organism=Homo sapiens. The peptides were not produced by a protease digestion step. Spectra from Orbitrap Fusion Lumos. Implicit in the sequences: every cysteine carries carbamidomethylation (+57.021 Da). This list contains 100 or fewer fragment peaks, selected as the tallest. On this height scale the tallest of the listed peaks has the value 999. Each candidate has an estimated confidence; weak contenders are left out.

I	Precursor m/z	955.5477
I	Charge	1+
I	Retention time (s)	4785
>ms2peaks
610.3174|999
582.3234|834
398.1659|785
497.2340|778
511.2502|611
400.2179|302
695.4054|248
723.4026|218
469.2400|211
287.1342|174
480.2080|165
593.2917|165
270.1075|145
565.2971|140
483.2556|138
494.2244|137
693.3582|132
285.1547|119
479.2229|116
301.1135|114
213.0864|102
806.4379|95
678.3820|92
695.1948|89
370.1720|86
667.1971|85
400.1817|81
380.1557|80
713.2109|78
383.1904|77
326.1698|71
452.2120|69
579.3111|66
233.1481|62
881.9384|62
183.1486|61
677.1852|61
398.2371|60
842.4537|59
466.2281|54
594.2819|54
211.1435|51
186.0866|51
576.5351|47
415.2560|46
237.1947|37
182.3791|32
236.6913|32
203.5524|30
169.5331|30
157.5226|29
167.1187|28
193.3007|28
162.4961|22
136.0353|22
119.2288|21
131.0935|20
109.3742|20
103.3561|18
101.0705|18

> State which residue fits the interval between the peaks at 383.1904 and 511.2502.
Difference 128.0598, in line with glutamine (Q) (residue mass 128.0586).

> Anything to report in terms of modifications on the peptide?
No modifications to list.

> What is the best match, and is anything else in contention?
LPDGQVITI (confident, 99%)

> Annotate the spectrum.
233.1481 y2, 842.4537 y8, 211.1435 b2, 326.1698 b3, 383.1904 b4, 511.2502 b5, 610.3174 b6, 723.4026 b7, 494.2244 b5-NH3, 593.2917 b6-NH3, 806.4379 b8-H2O, 183.1486 a2, 483.2556 a5, 582.3234 a6, 695.4054 a7, 270.1075 int PDG, 285.1547 int GQV, 301.1135 int DGQ, 398.1659 int PDGQ, 398.2371 int GQVI, 400.1817 int DGQV, 497.2340 int PDGQV, 101.0705 imm. Q

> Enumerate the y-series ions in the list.
y2 and y8.

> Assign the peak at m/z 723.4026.
The ion b7 accounts for m/z 723.4026: the first 7 residues (LPDGQVI), charge 1+.

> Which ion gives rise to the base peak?
Identity of m/z 610.3174: b6 - the first 6 residues (LPDGQV), charge 1+.